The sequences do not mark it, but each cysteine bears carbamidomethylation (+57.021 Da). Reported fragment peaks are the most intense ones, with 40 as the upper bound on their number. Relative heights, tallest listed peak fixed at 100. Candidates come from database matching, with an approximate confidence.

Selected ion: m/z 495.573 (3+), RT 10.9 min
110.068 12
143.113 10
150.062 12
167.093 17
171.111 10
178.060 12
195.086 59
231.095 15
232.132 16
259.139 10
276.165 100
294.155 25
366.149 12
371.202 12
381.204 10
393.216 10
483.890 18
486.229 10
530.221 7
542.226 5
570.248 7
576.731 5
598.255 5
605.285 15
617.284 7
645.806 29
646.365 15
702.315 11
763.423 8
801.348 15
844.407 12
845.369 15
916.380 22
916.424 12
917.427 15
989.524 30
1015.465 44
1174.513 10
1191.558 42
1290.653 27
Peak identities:
276.165 y2
646.365 y5
381.204 y6 2+
1191.558 y10
1290.653 y11
645.806 y11 2+
195.086 b2
294.155 b3
605.285 b11 2+
259.139 y2-NH3
1174.513 y10-NH3
167.093 a2
171.111 internal VA
231.095 internal TE
371.202 internal DRV
486.229 internal DRVD
530.221 internal EEDR
Putative peptide: GHVATEEDRVDTR
Match probability: 0.90
Mods: none
Theoretical neutral mass: 1483.7015 Da
Explained intensity: 57%
Cleavages seen: 5 of 12
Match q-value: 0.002

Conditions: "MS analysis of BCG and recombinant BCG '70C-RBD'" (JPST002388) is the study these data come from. The study checks expression of a recombinant fusion protein (MPB70 C-terminal region with the SARS-CoV-2 spike receptor-binding domain) in Mycobacterium bovis BCG. Culture filtrate and cell lysate of parental BCG and recombinant BCG 70C-RBD were separated by SDS-PAGE, and bands near 40 and 60 kDa were analysed by LC-MS/MS. The sample: organism: Mycobacterium bovis BCG; medium: Sauton medium; extract: SDS-PAGE gel band, in-gel trypsin digest. The proteins underwent trypsin digestion. Note that the instrument was TripleTOF 5600.